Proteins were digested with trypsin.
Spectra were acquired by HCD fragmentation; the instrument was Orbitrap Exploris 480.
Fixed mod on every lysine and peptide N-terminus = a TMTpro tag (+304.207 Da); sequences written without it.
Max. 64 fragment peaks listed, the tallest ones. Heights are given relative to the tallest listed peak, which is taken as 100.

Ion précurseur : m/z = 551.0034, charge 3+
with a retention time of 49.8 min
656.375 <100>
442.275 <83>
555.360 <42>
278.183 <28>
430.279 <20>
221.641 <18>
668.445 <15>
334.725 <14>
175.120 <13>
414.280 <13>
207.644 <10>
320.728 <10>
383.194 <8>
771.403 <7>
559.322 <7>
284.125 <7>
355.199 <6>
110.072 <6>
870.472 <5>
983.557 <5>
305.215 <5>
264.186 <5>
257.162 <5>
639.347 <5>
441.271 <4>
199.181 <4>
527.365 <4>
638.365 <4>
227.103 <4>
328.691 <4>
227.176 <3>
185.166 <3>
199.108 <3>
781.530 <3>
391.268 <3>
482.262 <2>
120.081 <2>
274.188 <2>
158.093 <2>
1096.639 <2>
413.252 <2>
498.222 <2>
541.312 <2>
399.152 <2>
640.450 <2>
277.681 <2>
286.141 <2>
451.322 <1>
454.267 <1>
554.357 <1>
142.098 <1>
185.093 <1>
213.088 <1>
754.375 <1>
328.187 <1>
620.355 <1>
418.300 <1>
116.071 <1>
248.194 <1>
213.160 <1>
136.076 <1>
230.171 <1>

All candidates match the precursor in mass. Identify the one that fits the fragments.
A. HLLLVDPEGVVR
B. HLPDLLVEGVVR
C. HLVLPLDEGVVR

Answer: A

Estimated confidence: 99%
Fragment matches: 175.120 = y1; 274.188 = y2; 430.279 = y4; 559.322 = y5; 656.375 = y6; 328.691 = y6²⁺; 771.403 = y7; 870.472 = y8; 983.557 = y9; 1096.639 = y10; 442.275 = b1; 221.641 = b1²⁺; 555.360 = b2; 278.183 = b2²⁺; 668.445 = b3; 334.725 = b3²⁺; 781.530 = b4; 391.268 = b4²⁺; 158.093 = y1-NH3; 257.162 = y2-NH3; 413.252 = y4-NH3; 541.312 = y5-H2O; 638.365 = y6-H2O; 639.347 = y6-NH3; 754.375 = y7-NH3; 414.280 = a1; 527.365 = a2; 640.450 = a3; 185.093 = int(DP-CO); 185.166 = int(LV-CO); 199.108 = int(PE-CO); 199.181 = int(LL-CO); 213.088 = int(DP); 213.160 = int(LV); 227.103 = int(PE); 227.176 = int(LL); 284.125 = int(PEG); 286.141 = int(EGV); 328.187 = int(LVD); 383.194 = int(PEGV); 399.152 = int(DPEG); 441.271 = int(LLVD); 482.262 = int(PEGVV); 110.072 = imm(H); 305.215 = whole tag